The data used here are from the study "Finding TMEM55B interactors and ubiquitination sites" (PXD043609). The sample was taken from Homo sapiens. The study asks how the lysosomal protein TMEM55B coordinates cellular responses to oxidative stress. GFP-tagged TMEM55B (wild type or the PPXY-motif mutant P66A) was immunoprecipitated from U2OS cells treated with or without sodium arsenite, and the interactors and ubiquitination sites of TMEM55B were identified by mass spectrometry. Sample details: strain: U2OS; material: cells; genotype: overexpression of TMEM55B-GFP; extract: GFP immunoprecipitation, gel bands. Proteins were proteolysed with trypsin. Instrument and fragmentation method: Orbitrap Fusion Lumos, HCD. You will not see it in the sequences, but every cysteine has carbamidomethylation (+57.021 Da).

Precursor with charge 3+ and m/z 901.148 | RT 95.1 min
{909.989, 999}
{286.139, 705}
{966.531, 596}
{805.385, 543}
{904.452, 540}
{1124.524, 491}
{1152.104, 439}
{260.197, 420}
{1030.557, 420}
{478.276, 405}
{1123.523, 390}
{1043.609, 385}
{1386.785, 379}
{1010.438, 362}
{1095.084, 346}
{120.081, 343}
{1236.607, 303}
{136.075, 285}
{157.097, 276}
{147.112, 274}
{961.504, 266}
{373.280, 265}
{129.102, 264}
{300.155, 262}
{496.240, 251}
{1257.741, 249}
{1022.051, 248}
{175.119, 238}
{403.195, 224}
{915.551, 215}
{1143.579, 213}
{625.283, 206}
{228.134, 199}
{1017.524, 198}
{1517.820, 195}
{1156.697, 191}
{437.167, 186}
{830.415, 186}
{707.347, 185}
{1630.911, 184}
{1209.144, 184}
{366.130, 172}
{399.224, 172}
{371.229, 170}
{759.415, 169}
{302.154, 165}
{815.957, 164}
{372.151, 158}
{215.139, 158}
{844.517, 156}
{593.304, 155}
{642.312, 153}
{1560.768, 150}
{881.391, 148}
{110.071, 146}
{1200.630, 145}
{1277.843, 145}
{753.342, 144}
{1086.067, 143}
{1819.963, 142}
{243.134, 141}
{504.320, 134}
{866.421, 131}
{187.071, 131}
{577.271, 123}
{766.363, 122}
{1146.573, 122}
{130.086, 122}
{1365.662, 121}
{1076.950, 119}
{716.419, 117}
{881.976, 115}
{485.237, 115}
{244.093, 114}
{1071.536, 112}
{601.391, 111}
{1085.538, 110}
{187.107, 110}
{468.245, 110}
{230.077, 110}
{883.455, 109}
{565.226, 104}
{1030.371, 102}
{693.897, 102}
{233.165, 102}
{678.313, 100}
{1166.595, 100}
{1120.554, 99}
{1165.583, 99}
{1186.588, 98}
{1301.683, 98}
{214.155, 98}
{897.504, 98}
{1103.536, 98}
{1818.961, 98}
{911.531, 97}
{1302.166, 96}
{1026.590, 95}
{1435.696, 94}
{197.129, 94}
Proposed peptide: VGELNEQLGMLMETIQAKDEVIIK (probable)
Formula: C117H201N29O39S2
Stretches of unproven order: G9-M10, E20-V21
Matched peaks: 129.102 (a2), 130.086 (y1-NH3), 147.112 (y1), 157.097 (b2), 187.071 (int(GE)), 197.129 (int(TI-H2O)), 215.139 (int(TI)), 228.134 (int(LN)), 243.134 (int(EL)), 244.093 (int(NE)), 260.197 (y2), 286.139 (b3), 300.155 (int(GEL)), 302.154 (int(LGM)), 371.229 (a4), 372.151 (int(NEQ)), 373.280 (y3), 399.224 (b4), 485.237 (int(LNEQ)), 496.240 (b5-NH3), 601.391 (y5), 625.283 (b6-NH3), 642.312 (b6), 693.897 (y12++), 716.419 (y6), 753.342 (b7-NH3), 759.415 (y13++), 815.957 (y14++), 844.517 (y7), 866.421 (b8-NH3), 883.455 (b8), 909.989 (y16++), 915.551 (y8), 966.531 (y17++), 1022.051 (y18-NH3++), 1026.590 (y9-NH3), 1030.557 (y18++), 1043.609 (y9), 1086.067 (y19-H2O++), 1095.084 (y19++), 1152.104 (y20++), 1156.697 (y10), 1166.595 (b11-H2O), 1257.741 (y11), 1301.683 (y23++), 1386.785 (y12), 1517.820 (y13), 1630.911 (y14), 1818.961 (y16), 1819.963 (y16 isotope)